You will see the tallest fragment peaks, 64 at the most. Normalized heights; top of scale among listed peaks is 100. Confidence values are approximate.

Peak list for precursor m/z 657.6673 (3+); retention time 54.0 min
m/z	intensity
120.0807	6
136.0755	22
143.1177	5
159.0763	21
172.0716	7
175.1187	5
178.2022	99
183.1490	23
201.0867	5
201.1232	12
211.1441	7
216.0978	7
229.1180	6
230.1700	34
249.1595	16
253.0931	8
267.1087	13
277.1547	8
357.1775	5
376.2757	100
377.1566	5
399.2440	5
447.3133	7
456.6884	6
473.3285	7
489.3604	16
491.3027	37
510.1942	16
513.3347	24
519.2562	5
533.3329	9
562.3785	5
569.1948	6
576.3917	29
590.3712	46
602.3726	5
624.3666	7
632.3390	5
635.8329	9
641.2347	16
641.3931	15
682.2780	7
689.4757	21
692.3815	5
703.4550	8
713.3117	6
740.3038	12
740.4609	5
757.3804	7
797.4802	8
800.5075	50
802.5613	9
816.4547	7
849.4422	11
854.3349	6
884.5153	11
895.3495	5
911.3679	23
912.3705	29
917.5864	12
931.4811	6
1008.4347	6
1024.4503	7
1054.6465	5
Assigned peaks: 376.2757 y(1) +K[+229.1629]; 491.3027 y(2) +D; 590.3712 y(3) +V; 703.4550 y(4) +I; 800.5075 y(5) +P; 267.1087 b(2) +HE; 510.1942 b(4) +QD; 641.2347 b(5) +M; 740.3038 b(6) +V; 911.3679 b(8) +NG; 1024.4503 b(9) +I; 377.1566 b(3)-H2O; 230.1700 tag ion
Leading candidate: HEQDMVNGIM[+15.9949]PIVDK[+229.1629]
Conf.: very strong, 99%
Mods: oxidation on M10 and a TMT 6/10/11-plex tag on K15 | Chemical formula: C81[13C]4H140N21[15N]O27S2 | Precursor error: -0.2 ppm | Explained intensity: 38% | Bond coverage: 11 of 14 | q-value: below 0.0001 | From protein: Apolipoprotein B-100 (Apob, E9Q414) | Measured neutral mass: 1969.980 Da | Residues whose order the peaks leave open: H1-E2, Q3-D4, N7-G8

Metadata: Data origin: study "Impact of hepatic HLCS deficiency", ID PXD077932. The sample was prepared from Mus musculus. Sample conditions: run type: fraction series; material: liver; genotype: Hlcs floxed; time: 24 h fasted; tmt mix: eGFP-injected control and iCre-injected Hlcs liver knockout; fraction: 21. Enzyme used for proteolysis: trypsin. Acquisition: HCD on Orbitrap Fusion Lumos.